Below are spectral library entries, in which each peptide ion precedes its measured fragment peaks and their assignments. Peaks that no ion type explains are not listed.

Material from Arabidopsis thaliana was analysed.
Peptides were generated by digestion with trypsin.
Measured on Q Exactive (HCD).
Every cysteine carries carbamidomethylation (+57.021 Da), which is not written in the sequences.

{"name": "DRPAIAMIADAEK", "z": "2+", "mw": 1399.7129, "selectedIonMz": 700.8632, "peaks": [[147.113, 59, "y1"], [169.097, 12, "internal PA"], [255.108, 20, "b2-NH3"], [258.145, 27, "y2-H2O"], [272.136, 27, "b2"], [276.155, 16, "y2"], [304.161, 14, "b6-NH3 2+"], [347.192, 43, "y3"], [434.738, 23, "b8 2+"], [624.348, 13, "b6"], [643.351, 100, "y12 2+"], [691.857, 19, "prec-H2O 2+"], [755.387, 31, "b7"], [939.508, 20, "b9"], [1054.536, 72, "b10"], [1129.586, 33, "y11"], [1226.621, 17, "a12"], [1254.620, 48, "b12"]]}
Assignment confidence: very strong